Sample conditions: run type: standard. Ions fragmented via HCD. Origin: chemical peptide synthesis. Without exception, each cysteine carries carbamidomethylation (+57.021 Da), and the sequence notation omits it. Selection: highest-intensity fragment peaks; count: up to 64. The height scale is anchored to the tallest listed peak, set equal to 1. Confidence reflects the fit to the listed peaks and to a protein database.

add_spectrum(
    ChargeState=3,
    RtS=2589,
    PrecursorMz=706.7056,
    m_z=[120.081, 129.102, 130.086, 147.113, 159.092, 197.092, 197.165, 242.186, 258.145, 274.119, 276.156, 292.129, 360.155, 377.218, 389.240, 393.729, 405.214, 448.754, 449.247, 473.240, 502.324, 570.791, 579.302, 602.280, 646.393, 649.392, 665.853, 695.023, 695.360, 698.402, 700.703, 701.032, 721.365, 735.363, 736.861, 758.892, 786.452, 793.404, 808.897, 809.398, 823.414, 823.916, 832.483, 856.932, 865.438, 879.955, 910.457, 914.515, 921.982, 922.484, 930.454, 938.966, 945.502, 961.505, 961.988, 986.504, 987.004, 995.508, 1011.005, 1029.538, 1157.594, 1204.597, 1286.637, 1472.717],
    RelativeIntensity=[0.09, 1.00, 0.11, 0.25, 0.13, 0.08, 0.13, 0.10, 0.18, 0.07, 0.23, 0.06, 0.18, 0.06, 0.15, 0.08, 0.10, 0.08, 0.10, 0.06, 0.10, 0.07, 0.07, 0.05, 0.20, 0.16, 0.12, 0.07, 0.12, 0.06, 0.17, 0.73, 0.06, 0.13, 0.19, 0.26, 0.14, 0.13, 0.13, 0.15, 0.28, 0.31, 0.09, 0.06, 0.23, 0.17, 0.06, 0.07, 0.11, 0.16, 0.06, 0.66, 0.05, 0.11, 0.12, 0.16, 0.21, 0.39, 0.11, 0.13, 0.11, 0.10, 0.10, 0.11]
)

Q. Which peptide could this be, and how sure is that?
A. KIGSFIWEQDQHFLIEK - confident

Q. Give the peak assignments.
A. F immonium at 120.081; y1-H2O at 129.102; y1-NH3 at 130.086; y1 at 147.113; W immonium at 159.092; b2 at 242.186; y2-H2O at 258.145; GSF-H2O internal at 274.119; y2 at 276.156; GSF internal at 292.129; y3 at 389.240; y6++ at 393.729; IGSF internal at 405.214; y7-H2O++ at 448.754; y7-NH3++ at 449.247; y4 at 502.324; y9-NH3++ at 570.791; y9++ at 579.302; b6 at 646.393; y5 at 649.392; prec-H2O+++ at 700.703; prec-NH3+++ at 701.032; b12++ at 735.363; y11++ at 736.861; y6 at 786.452; y12++ at 793.404; b13++ at 808.897; b13++ M+1 at 809.398; b14-NH3++ at 856.932; b14++ at 865.438; y14++ at 910.457; y7 at 914.515; b15++ at 921.982; b15++ M+1 at 922.484; y15-NH3++ at 930.454; y15++ at 938.966; b16++ at 986.504; y16-NH3++ at 987.004; y16++ at 995.508; y8 at 1029.538; y9 at 1157.594; b10 at 1204.597; y10 at 1286.637; y11 at 1472.717

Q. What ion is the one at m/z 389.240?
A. m/z 389.240 is y3: the last 3 residues (IEK), charge 1+.

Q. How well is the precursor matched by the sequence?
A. Error in ppm: +0.2 (calculated m/z 706.7055).